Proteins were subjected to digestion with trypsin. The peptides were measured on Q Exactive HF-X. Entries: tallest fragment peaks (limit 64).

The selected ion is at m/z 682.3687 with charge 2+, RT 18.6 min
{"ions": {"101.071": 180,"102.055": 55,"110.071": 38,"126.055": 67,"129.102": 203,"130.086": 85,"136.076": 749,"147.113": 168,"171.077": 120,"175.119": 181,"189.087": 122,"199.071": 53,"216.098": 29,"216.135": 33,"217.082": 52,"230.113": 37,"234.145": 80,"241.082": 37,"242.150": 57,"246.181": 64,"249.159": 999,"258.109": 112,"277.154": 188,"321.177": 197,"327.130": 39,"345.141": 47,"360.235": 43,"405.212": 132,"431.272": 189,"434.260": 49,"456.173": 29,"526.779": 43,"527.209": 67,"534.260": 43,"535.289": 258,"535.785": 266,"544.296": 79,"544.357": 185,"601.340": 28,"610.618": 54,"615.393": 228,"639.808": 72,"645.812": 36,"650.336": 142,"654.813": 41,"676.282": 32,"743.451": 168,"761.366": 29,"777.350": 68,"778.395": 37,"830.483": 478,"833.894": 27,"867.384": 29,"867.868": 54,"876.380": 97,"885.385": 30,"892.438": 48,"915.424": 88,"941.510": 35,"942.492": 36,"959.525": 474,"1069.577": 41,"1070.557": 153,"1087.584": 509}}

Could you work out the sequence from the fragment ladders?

Precursor m/z = 682.3687, charge = 2+, neutral mass = 1362.723 Da.

Here is the y series, read from the C-terminus and starting from water plus a proton (19.018):
y1 175.119: +156.101 = R
y2 360.235: +185.116 = K(+57.02)
y3 431.272: +71.037 = A
y4 544.357: +113.085 = L/I
y5 615.393: +71.036 = A
y6 743.451: +128.058 = Q
y7 830.483: +87.032 = S
y8 959.525: +129.042 = E
y9 1087.584: +128.059 = Q
Whole peptide (MH+) minus the last y ion: 276.15 = a gap that fits L/I + Y (order open)

b series read N-terminus first; origin at a proton (1.007):
b2 277.154: +276.147 = a gap that fits L/I + Y (order open)
b3 405.212: +128.058 = Q
b4 534.260: +129.048 = E

These steps get as far as {276.147}QESQALAK[Carbamidomethyl]R, leaving the gaps open. Leu and Ile weigh the same, so both are written L.

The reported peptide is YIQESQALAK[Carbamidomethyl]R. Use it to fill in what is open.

- YI: calculated 276.147, observed 276.147
Its calculated mass is 1362.726 Da, and the precursor gives 1362.723.

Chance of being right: 0.90
Peak annotations: 175.119 y1 | 360.235 y2 | 431.272 y3 | 544.357 y4 | 615.393 y5 | 743.451 y6 | 830.483 y7 | 959.525 y8 | 1087.584 y9 | 544.296 y9++ | 277.154 b2 | 405.212 b3 | 534.260 b4 | 941.510 y8-H2O | 942.492 y8-NH3 | 1069.577 y9-H2O | 1070.557 y9-NH3 | 535.289 y9-H2O++ | 535.785 y9-NH3++ | 249.159 a2 | 189.087 ES-CO internal | 199.071 ES-H2O internal | 216.098 SQ internal | 217.082 ES internal | 230.113 QE-CO internal | 242.150 IQ internal | 258.109 QE internal | 327.130 QES-H2O internal | 345.141 QES internal | 101.071 Q immonium | 102.055 E immonium | 136.076 Y immonium